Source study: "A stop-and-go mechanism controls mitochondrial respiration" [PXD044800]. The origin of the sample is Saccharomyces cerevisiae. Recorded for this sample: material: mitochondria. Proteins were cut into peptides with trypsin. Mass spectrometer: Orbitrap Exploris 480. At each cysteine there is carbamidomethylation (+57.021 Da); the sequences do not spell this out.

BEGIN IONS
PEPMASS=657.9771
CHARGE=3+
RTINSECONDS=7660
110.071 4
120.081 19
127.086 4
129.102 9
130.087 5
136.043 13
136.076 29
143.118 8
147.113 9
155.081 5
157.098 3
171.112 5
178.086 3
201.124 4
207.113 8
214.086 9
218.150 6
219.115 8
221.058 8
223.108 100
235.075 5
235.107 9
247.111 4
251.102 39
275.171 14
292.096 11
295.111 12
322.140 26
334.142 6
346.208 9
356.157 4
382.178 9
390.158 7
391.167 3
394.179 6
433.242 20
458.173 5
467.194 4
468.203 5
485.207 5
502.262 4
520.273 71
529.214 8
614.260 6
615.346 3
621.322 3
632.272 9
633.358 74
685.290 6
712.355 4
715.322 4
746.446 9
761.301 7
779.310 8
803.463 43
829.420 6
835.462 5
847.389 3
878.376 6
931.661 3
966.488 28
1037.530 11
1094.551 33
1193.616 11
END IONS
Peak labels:
  120.08 immonium F
  129.10 y1-H2O
  130.09 y1-NH3
  136.08 immonium Y
  143.12 int(GL-CO)
  147.11 y1
  157.10 int(VG)
  171.11 int(GL)
  201.12 y2-NH3
  207.11 int(YA-CO)
  218.15 y2
  219.12 int(M[Oxidation]V-CO)
  221.06 int(M[Dioxidation]G)
  223.11 a2
  235.08 int(AM[Dioxidation])
  235.11 int(YA)
  247.11 int(M[Oxidation]V)
  251.10 b2
  275.17 y3
  292.10 int(GAM[Dioxidation])
  295.11 int(FM[Oxidation])
  322.14 b3
  334.14 int(M[Dioxidation]GL)
  346.21 y4
  382.18 int(AYF)
  391.17 int(VGAM[Dioxidation])
  394.18 int(FM[Oxidation]V)
  433.24 y5
  458.17 int(YFM[Oxidation])
  467.19 b4-H2O
  485.21 b4
  502.26 y6-H2O
  520.27 y6
  529.21 int(AYFM[Oxidation])
  614.26 b5-H2O
  615.35 y7-H2O
  632.27 b5
  633.36 y7
  746.45 y8
  761.30 b6-H2O
  779.31 b6
  803.46 y9
  878.38 b7
  966.49 y10
  1037.53 y11
  1094.55 y12
  1193.62 y13
Top candidate: SYAYFM[Oxidation]VGAM[Dioxidation]GLLSSAGAK, probability 0.90
PTMs: oxidation on M6 and dioxidation on M10
Molecular formula: C87H134N20O28S2
Theoretical neutral mass: 1970.9118 Da
Precursor mass error: -1.2 ppm
Matched intensity: 89%
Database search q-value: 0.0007
Source protein: Cytochrome b-c1 complex subunit Rieske, mitochondrial (RIP1, P08067)
Protein positions: 54-72
Protein's organism: Saccharomyces cerevisiae